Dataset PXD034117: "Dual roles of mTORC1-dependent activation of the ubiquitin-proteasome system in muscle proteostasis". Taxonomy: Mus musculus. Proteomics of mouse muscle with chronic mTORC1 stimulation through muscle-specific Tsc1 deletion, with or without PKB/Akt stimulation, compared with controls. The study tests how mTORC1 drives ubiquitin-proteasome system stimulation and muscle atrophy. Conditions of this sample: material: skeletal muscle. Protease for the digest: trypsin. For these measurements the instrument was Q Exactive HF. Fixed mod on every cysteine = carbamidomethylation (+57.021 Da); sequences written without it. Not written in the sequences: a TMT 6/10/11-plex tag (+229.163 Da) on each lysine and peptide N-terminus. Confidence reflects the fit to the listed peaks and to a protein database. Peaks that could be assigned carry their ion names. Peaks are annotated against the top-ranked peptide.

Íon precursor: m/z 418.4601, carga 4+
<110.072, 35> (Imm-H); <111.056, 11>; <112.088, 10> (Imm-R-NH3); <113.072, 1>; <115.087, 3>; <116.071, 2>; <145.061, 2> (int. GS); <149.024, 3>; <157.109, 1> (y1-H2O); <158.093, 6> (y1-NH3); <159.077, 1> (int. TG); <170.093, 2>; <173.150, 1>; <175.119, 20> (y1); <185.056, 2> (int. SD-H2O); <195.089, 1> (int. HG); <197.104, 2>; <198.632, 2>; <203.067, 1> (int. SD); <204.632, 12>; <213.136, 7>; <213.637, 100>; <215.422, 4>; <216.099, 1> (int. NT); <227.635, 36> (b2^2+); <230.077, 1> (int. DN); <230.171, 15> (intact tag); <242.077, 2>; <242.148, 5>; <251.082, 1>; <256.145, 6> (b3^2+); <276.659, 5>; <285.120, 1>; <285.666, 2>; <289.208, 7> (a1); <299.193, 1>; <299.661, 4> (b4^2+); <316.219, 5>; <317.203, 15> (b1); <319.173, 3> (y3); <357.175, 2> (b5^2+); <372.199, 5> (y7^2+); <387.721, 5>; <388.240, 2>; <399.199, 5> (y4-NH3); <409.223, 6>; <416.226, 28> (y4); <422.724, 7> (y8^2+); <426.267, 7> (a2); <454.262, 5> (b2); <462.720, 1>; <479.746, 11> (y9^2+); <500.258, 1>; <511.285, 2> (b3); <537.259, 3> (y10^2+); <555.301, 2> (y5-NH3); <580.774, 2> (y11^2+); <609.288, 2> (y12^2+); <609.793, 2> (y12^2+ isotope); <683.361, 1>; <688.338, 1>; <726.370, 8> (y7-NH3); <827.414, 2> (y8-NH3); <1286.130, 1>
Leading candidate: SHGSDNTGNRPGSR
Match confidence: high
Next best: none in contention
Modified residues: only the fixed ones; Elemental formula: C62[13C]4H108N25[15N]O25; Bond coverage: 10 of 13; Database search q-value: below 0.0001; From protein: Papilin (Papln, Q9EPX2); Order not shown by the fragments: G8-R10, G12-S13